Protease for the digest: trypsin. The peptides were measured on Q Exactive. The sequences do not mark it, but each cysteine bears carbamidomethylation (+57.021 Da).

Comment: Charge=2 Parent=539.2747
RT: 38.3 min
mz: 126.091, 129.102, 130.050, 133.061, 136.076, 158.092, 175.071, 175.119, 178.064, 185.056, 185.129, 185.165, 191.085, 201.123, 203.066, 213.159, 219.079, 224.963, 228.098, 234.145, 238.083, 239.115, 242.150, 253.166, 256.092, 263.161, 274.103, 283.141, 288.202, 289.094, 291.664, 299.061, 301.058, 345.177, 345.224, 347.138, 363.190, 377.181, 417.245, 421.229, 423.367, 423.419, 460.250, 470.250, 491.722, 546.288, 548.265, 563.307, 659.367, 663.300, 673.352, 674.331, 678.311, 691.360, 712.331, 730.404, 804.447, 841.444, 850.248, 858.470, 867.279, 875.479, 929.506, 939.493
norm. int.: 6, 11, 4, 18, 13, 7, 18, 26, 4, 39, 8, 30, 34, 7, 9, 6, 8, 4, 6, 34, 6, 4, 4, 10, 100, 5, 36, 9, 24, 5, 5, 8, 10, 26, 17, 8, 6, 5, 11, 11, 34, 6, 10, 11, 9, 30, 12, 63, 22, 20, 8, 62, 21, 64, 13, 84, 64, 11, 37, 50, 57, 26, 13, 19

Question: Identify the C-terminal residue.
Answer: Lysine (K).

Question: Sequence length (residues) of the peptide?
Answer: It has 10 residues.

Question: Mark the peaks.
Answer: y2 at 234.145 | y3 at 363.190 | y5 at 563.307 | y6 at 691.360 | y7 at 804.447 | y8 at 875.479 | b2 at 203.066 | b3 at 274.103 | y1-H2O at 129.102 | y3-H2O at 345.177 | y6-H2O at 673.352 | y6-NH3 at 674.331 | y8-NH3 at 858.470 | b2-H2O at 185.056 | b3-H2O at 256.092 | a2 at 175.071 | internal AL at 185.129 | internal SI at 201.123 | internal LQ at 242.150

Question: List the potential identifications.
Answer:
  DSALQSIESK (prob. 99%)

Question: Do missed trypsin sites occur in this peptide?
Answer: Count: 0.